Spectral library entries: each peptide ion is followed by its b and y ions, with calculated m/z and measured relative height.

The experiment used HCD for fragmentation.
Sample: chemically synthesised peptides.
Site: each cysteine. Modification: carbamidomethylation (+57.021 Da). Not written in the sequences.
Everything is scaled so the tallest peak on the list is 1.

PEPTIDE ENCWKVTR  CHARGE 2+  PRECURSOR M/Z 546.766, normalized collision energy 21
175.1190=0.22 [y1]
244.0928=0.14 [b2]
276.1666=0.47 [y2]
375.2350=0.66 [y3]
404.1234=0.30 [b3]
425.2236=0.63 [y6++]
482.2451=1.00 [y7++]
503.3300=0.45 [y4]
689.4093=0.58 [y5]
817.3661=0.10 [b6]
849.4399=0.42 [y6]
918.4138=0.07 [b7]

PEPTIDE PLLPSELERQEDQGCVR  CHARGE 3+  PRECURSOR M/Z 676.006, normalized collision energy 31
175.1190=0.02 [y1]
211.1441=0.41 [b2]
324.2282=0.10 [b3]
574.2673=0.01 [y9++]
619.2980=0.09 [y5]
638.7886=0.01 [y10++]
695.3306=0.02 [y11++]
734.3250=0.01 [y6]
759.8519=0.02 [y12++]
803.3679=0.07 [y13++]
851.8943=1.00 [y14++]
908.4363=0.29 [y15++]
964.9784=0.10 [y16++]

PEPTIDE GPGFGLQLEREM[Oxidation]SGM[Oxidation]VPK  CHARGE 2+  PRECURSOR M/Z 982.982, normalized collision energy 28
147.1128=0.06 [y1]
155.0815=0.02 [b2]
212.1030=0.03 [b3]
244.1656=1.00 [y2]
343.2340=0.12 [y3]
359.1714=0.04 [b4]
416.1928=0.02 [b5]
529.2769=0.04 [b6]
547.2908=0.04 [y5]
634.3229=0.03 [y6]
657.3355=0.04 [b7]
738.3510=0.05 [b14++]
770.4196=0.03 [b8]
803.9000=0.03 [y14++]
811.8687=0.19 [b15++]
861.4029=0.19 [b16++]
877.4342=0.02 [y15++]
899.4622=0.04 [b9]
905.9449=0.06 [y16++]
1055.5632=0.03 [b10]
1066.5020=0.04 [y9]
1184.6058=0.04 [b11]
1195.5446=0.01 [y10]
1308.6287=0.04 [y11]
1331.6412=0.04 [b12]
1418.6732=0.02 [b13]
1436.6873=0.02 [y12]
1622.7301=0.03 [b15]
1721.7986=0.14 [b16]

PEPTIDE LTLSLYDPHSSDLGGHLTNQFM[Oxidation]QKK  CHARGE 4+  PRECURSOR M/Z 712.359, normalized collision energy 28
147.1128=0.08 [y1]
215.1390=0.44 [b2]
275.2078=0.04 [y2]
415.2551=0.06 [b4]
645.8348=0.06 [y10++]
648.6512=0.15 [y17+++]
674.3455=0.06 [y11++]
681.0022=1.00 [y18+++]
702.8563=0.04 [y12++]
719.3445=0.12 [y19+++]
759.3983=0.13 [y13++]
773.6989=0.23 [y20+++]
806.4294=0.06 [b7]
811.3936=0.21 [y21+++]
840.4043=0.65 [y22+++]
847.4127=0.04 [b16++]
860.4278=0.06 [y15++]
878.0990=0.48 [y23+++]
903.9547=0.23 [b17++]
911.7816=0.12 [y24+++]
939.4717=0.08 [y7]
972.4733=0.06 [y17++]
1011.5000=0.04 [b19++]
1020.9996=0.50 [y18++]
1040.5193=0.12 [y8]
1078.5131=0.10 [y19++]
1153.6034=0.06 [y9]
1160.0448=0.06 [y20++]

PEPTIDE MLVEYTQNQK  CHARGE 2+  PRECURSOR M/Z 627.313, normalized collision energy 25
147.1128=0.03 [y1]
245.1318=1.00 [b2]
275.1714=0.02 [y2]
344.2002=0.25 [b3]
389.2143=0.12 [y3]
391.1956=0.03 [y6++]
455.7169=0.01 [y7++]
473.2428=0.12 [b4]
505.2511=0.16 [y8++]
517.2729=0.10 [y4]
561.7931=0.04 [y9++]
618.3206=0.34 [y5]
636.3062=0.03 [b5]
737.3538=0.02 [b6]
781.3839=0.58 [y6]
910.4265=0.78 [y7]
1009.4949=0.82 [y8]
1122.5790=0.09 [y9]

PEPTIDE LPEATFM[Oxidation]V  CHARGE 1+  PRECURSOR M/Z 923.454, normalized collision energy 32
211.1441=0.52 [b2]
265.1216=1.00 [y2]
340.1867=0.70 [b3]
411.2238=0.78 [b4]
412.1901=0.61 [y3]
512.2715=0.82 [b5]
513.2377=0.18 [y4]
584.2748=0.18 [y5]
659.3399=0.61 [b6]
713.3174=0.04 [y6]
806.3753=0.28 [b7]
810.3702=0.66 [y7]

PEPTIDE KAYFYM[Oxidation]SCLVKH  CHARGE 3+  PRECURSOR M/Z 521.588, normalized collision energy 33
156.0768=1.00 [y1]
200.1394=0.04 [b2]
284.1717=0.11 [y2]
328.6811=0.02 [y5++]
363.2027=0.03 [b3]
372.1971=0.03 [y6++]
383.2401=0.06 [y3]
410.6885=0.02 [b6++]
445.7148=0.01 [y7++]
496.3242=0.05 [y4]
510.2711=0.11 [b4]
527.2465=0.02 [y8++]
600.7806=0.02 [y9++]
656.3549=0.03 [y5]
673.3344=0.11 [b5]
682.3123=0.03 [y10++]
717.8309=0.02 [y11++]
743.3868=0.07 [y6]
890.4222=0.02 [y7]

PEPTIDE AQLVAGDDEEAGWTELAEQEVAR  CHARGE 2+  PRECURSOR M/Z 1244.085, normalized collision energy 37
175.1190=0.15 [y1]
200.1030=1.00 [b2]
246.1561=0.06 [y2]
313.1870=0.54 [b3]
345.2245=0.10 [y3]
412.2554=0.08 [b4]
474.2671=0.05 [y4]
602.3256=0.18 [y5]
731.3682=0.12 [y6]
802.4053=0.18 [y7]
915.4894=0.16 [y8]
1044.5320=0.11 [y9]
1145.5797=0.24 [y10]
1331.6591=0.08 [y11]
1388.6804=0.20 [y12]
1459.7175=0.18 [y13]
1588.7601=0.04 [y14]
1717.8027=0.06 [y15]
1832.8297=0.03 [y16]

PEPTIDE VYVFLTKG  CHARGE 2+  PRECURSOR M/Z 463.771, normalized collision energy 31
204.1343=0.49 [y2]
263.1390=1.00 [b2]
305.1819=0.68 [y3]
362.2074=0.22 [b3]
418.2660=0.31 [y4]
565.3344=0.61 [y5]
664.4028=0.69 [y6]
827.4662=0.30 [y7]